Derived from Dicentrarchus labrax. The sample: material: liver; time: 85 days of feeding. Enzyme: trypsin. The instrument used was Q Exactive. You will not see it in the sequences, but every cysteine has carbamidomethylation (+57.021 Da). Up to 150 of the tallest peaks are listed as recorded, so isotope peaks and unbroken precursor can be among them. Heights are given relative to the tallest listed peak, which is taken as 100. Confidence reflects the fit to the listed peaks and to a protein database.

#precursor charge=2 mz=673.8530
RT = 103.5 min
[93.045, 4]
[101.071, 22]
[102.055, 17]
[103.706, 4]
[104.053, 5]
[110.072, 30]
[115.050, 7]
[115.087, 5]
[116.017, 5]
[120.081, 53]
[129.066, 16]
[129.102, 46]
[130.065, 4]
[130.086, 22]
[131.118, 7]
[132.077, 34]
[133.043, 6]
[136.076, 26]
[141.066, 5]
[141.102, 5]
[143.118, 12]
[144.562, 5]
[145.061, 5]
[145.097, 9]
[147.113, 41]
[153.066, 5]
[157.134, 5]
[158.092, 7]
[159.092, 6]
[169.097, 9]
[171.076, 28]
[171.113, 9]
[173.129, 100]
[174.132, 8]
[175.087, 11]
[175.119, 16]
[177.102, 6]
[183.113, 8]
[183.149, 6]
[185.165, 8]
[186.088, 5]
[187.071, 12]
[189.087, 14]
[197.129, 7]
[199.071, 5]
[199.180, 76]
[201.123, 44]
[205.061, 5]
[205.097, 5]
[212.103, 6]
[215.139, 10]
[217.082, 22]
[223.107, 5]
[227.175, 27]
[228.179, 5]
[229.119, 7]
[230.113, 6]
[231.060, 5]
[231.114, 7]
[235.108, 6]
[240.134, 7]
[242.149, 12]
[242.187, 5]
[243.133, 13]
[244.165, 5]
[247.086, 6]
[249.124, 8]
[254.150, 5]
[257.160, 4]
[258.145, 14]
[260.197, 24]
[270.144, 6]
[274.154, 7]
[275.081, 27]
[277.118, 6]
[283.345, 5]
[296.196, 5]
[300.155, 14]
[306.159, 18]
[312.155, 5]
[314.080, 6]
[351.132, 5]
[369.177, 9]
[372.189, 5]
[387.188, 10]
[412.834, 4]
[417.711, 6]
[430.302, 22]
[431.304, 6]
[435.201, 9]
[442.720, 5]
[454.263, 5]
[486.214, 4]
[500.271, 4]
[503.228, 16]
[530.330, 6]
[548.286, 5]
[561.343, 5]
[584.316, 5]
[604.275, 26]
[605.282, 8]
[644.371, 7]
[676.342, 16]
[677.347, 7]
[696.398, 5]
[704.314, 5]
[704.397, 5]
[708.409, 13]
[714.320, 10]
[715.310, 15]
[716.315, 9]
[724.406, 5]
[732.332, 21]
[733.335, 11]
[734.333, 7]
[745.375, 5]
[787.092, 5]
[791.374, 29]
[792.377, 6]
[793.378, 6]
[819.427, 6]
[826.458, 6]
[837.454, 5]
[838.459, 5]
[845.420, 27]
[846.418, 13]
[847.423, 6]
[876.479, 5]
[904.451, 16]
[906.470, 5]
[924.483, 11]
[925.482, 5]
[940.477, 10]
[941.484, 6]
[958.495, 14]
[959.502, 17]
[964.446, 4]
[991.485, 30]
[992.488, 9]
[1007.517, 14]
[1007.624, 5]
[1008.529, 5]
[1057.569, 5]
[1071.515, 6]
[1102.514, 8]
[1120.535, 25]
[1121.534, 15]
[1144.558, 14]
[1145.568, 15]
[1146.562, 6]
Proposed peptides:
#1 LLESLDQLEMR, probability 0.99
PTMs: none
Bonds covered: 9 of 10
Protein: BCL2 associated athanogene 2 (bag2, A0A8P4KH66)
Species: Dicentrarchus labrax
Order not shown by the fragments: none
Ion assignments: 175.12 -> y1 | 306.16 -> y2 | 435.20 -> y3 | 548.29 -> y4 | 676.34 -> y5 | 791.37 -> y6 | 904.45 -> y7 | 991.49 -> y8 | 1120.54 -> y9 | 227.18 -> b2 | 158.09 -> y1-NH3 | 387.19 -> y6-H2O(2+) | 1102.51 -> y9-H2O | 199.18 -> a2 | 101.07 -> imm(Q) | 102.06 -> imm(E) | 104.05 -> imm(M) | 228.18 -> b2 13C | 677.35 -> y5 13C | 792.38 -> y6 13C | 793.38 -> y6 13C2 | 992.49 -> y8 13C | 1121.53 -> y9 13C